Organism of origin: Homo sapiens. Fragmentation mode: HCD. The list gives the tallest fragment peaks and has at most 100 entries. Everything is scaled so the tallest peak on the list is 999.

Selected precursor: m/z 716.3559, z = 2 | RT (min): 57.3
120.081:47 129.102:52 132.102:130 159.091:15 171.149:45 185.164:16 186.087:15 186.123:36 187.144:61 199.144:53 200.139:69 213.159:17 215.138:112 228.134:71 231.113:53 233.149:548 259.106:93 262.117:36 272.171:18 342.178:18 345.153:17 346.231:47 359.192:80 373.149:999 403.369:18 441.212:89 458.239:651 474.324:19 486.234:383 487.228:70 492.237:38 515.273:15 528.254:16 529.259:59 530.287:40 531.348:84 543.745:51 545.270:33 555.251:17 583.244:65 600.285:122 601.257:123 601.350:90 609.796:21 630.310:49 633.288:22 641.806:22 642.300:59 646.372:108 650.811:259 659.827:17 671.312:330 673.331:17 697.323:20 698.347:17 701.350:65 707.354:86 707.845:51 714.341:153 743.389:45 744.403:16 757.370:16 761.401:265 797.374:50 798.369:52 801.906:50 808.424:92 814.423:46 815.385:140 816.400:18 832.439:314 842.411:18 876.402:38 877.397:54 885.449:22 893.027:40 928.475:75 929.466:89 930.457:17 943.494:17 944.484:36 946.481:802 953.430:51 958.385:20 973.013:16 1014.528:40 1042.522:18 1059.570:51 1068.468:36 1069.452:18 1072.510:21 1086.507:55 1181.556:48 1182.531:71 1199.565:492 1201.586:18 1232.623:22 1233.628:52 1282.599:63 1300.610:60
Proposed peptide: (-17.03)-QFNINADDGKITL
How sure: confident
Theoretical neutral mass: 1430.7042 Da
Precursor mass error: -4.8 ppm
Explained intensity: 74%
Protein: Cadherin-8 (CDH8, P55286)
Location: 438-450
Annotated peaks: 373.15 = b3 | 946.48 = y9 | 458.24 = a4 | 233.15 = y2 | 1199.57 = b11 | 486.23 = b4 | 671.31 = b6 | 832.44 = y8 | 761.40 = y7 | 650.81 = b12^2 | 132.10 = y1 | 215.14 = y2-18 | 646.37 = y6 | 259.11 = b2 | 707.35 = prec-18^2 | 531.35 = y5 | 928.48 = y9-18 | 228.13 = int NI | 1182.53 = b11-17 | 200.14 = int NI-28 | 583.24 = b5-17 | 1282.60 = b12-18 | 1300.61 = b12 | 642.30 = b12-17^2 | 231.11 = a2 | 543.75 = b10^2 | 707.85 = prec-17^2 | 1059.57 = y10 | 1181.56 = b11-18 | 120.08 = imm. F | 346.23 = y3 | 814.42 = y8-18 | 743.39 = y7-18 | 530.29 = y10^2 | 1068.47 = b10-18 | 262.12 = int FN | 186.12 = int GK | 641.81 = b12-18^2 | 958.39 = b9 | 474.32 = y4 | 1069.45 = b10-17 | 342.18 = int NIN | 345.15 = a3 | 186.09 = int NA